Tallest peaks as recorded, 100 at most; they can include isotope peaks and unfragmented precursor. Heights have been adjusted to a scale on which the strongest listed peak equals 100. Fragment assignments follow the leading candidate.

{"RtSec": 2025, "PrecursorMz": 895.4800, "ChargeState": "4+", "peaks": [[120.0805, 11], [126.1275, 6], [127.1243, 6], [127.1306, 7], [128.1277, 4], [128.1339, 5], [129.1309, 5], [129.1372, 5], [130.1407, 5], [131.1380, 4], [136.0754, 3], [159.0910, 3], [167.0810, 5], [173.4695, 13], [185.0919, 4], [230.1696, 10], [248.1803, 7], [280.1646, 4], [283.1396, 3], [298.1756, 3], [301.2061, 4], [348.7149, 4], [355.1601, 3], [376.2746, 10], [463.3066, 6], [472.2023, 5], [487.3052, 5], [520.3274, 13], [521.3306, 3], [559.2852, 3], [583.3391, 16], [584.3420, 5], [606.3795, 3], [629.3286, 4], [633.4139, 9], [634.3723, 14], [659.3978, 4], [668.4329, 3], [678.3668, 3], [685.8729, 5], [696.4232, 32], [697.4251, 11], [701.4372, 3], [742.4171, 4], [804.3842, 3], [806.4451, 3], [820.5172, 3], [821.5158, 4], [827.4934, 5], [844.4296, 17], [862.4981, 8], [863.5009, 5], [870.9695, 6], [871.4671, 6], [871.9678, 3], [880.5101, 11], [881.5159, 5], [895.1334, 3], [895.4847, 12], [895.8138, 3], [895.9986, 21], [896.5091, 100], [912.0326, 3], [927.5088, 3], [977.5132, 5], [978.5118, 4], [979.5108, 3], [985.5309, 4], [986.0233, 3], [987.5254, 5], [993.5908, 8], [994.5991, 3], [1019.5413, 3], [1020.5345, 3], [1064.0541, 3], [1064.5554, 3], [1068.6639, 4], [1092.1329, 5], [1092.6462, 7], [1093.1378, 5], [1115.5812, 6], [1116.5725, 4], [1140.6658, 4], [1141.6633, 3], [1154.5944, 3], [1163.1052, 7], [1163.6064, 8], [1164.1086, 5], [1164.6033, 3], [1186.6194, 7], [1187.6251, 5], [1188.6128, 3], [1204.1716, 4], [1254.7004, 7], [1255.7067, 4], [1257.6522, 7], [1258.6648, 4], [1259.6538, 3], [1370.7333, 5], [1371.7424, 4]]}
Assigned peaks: imm F at 120.0805, reporter at 126.1275, reporter at 127.1243, reporter at 127.1306, reporter at 128.1277, reporter at 128.1339, reporter at 129.1309, reporter at 129.1372, reporter at 130.1407, reporter at 131.1380, int(PS-H2O) at 167.0810, int(PS) at 185.0919, intact tag at 230.1696, int(LPS-H2O) at 280.1646, int(PAN) at 283.1396, int(LPS) at 298.1756, b1 at 301.2061, y1 at 376.2746, y2 at 463.3066, int(PTSAD) at 472.2023, y3 at 520.3274, y3 isotope at 521.3306, int(PSIFN) at 559.2852, b4 at 583.3391, b4 isotope at 584.3420, y9²⁺ at 629.3286, y4 at 633.4139, a5 at 668.4329, y10²⁺ at 685.8729, b5 at 696.4232, b5 isotope at 697.4251, y11²⁺ at 742.4171, y12²⁺ at 806.4451, y5 at 827.4934, b7-H2O at 862.4981, b7-H2O isotope at 863.5009, y13²⁺ at 870.9695, y13²⁺ isotope at 871.4671, y13²⁺ 2nd isotope at 871.9678, b7 at 880.5101, b7 isotope at 881.5159, parent⁴⁺ at 895.4847, y14²⁺ at 927.5088, y6 at 987.5254, b8 at 993.5908, b8 isotope at 994.5991, y16²⁺ at 1020.5345, y17²⁺ at 1064.0541, y17²⁺ isotope at 1064.5554, y7 at 1115.5812, b9 at 1140.6658, b9 isotope at 1141.6633, y19-NH3²⁺ at 1154.5944, y19²⁺ at 1163.1052, y19²⁺ isotope at 1163.6064, y19²⁺ 2nd isotope at 1164.1086, y19²⁺ 3rd isotope at 1164.6033, y8 at 1186.6194, y8 isotope at 1187.6251, b10 at 1254.7004, b10 isotope at 1255.7067, y9 at 1257.6522, y9 isotope at 1258.6648, y10 at 1370.7333, y10 isotope at 1371.7424
Assignment: [TMT6plex]-APANLPSIFNPTSADIEQLLAAQC[Carbamidomethyl]H[Carbamidomethyl]IGSK[TMT6plex]
P(correct): 90%
Mods: a TMT 6/10/11-plex tag on the N-terminus, carbamidomethylation on C24, carbamidomethylation on H25 and a TMT 6/10/11-plex tag on K29
Theoretical neutral mass: 3577.8968 Da
Bonds covered: 23 of 28
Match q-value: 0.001
Protein: Small ribosomal subunit protein uS2 (RPS0, G0RYF9)
Species: Chaetomium thermophilum
Measured neutral mass: 3577.891 Da
Residues the ladder does not order: P2-N4, P6-S7, P11-T12, A14-D15

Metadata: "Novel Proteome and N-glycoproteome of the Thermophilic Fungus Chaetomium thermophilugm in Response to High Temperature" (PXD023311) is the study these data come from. The analysed material came from Thermochaetoides thermophila. The sample: strain: CGMCC 3.17990; material: mycelium; medium: CCM medium; time: 3 days growth; temperature: 30, 50 and 55 °C mixed in one TMT set; fraction: 18. Proteins were proteolysed with trypsin. Instrument and fragmentation method: Q Exactive Plus, HCD.